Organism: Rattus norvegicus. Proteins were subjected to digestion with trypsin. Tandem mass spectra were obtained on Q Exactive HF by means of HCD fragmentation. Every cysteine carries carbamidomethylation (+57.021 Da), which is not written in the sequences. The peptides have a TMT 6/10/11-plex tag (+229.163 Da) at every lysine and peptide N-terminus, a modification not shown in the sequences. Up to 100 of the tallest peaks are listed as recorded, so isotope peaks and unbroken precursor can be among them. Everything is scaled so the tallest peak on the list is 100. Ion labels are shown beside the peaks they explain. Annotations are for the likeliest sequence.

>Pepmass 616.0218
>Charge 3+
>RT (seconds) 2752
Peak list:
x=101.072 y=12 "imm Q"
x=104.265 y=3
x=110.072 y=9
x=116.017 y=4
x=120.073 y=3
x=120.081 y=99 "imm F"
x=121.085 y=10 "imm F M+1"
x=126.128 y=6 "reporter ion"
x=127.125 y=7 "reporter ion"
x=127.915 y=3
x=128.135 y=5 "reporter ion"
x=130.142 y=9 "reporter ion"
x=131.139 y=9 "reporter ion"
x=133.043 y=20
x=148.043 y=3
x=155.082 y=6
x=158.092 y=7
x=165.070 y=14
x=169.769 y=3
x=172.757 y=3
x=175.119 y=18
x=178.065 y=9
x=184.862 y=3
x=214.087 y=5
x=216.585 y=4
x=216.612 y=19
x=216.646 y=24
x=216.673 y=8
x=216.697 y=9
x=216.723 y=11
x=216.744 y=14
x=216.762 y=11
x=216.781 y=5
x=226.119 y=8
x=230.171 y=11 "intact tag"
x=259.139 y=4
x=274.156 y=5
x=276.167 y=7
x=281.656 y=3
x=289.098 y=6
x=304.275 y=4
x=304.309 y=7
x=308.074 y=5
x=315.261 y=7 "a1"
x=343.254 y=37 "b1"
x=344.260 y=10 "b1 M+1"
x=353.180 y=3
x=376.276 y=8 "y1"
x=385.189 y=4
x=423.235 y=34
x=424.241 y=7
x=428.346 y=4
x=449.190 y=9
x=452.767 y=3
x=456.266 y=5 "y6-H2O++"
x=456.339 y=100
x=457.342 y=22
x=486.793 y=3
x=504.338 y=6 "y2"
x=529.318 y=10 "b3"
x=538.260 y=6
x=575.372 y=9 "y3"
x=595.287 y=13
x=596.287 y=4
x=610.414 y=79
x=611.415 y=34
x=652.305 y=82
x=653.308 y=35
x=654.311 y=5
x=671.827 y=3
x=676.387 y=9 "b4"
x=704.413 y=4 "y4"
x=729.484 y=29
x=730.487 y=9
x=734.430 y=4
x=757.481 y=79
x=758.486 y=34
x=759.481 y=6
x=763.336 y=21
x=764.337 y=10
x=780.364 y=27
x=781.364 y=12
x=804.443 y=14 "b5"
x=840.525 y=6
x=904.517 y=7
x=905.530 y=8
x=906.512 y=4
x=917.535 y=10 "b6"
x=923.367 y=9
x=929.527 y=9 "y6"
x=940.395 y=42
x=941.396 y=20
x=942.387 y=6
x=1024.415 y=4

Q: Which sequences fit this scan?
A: IDAFQLPQEAQK
How sure: 99%
Further peaks fit a co-eluting peptide: IIPGFM(+15.99)CQGGDFTR (3+), giving 175.119 [y1]; 276.167 [y2]; 423.235 [y3]; 456.339 [b2]; 538.260 [y4]; 595.287 [y5]; 610.414 [b4]; 652.305 [y6]; 757.481 [b5]; 780.364 [y7]; 904.517 [b6]; 940.395 [y8]